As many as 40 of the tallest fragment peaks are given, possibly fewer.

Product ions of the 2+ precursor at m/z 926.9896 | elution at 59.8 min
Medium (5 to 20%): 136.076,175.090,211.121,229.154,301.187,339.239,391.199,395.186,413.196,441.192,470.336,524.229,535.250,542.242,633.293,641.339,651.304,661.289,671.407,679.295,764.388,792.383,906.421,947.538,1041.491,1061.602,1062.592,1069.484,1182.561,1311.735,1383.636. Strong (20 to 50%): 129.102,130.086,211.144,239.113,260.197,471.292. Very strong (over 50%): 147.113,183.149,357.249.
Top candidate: AMTHTHINYIGSGLPLK
Estimated confidence: almost certain, 99%
Modifications: none | Elemental formula: C83H133N23O23S | Error: -1.0 ppm | Protein's organism: Proteus mirabilis | Measured neutral mass: 1851.965 Da | Cleavage: one end was not made by the enzyme | Residues the ladder does not order: A1-H4, G11-G13
Fragment ions: 129.102 = y1-H2O, 130.086 = y1-NH3, 136.076 = imm Y, 147.113 = y1, 175.090 = a2, 183.149 = internal LP-CO, 211.121 = internal TH-CO, 211.144 = internal LP, 239.113 = internal TH, 260.197 = y2, 339.239 = y3-H2O, 357.249 = y3, 391.199 = internal INY, 413.196 = a4, 441.192 = b4, 470.336 = y4, 524.229 = b5-H2O, 535.250 = b9^2, 542.242 = b5, 651.304 = a6, 661.289 = b6-H2O, 671.407 = y7, 679.295 = b6, 764.388 = a7, 792.383 = b7, 906.421 = b8, 947.538 = y9, 1041.491 = a9, 1061.602 = y10, 1069.484 = b9, 1182.561 = b10, 1311.735 = y12, 1383.636 = b13

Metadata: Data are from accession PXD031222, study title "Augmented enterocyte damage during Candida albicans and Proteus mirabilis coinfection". Organisms in this study: Candida albicans and Proteus mirabilis HI4320. Sample details: strain: HI4320; medium: KBM cell culture medium; treatment: none (unconditioned medium); time: 5 h. The proteins underwent trypsin digestion. Instrument used: Q Exactive HF.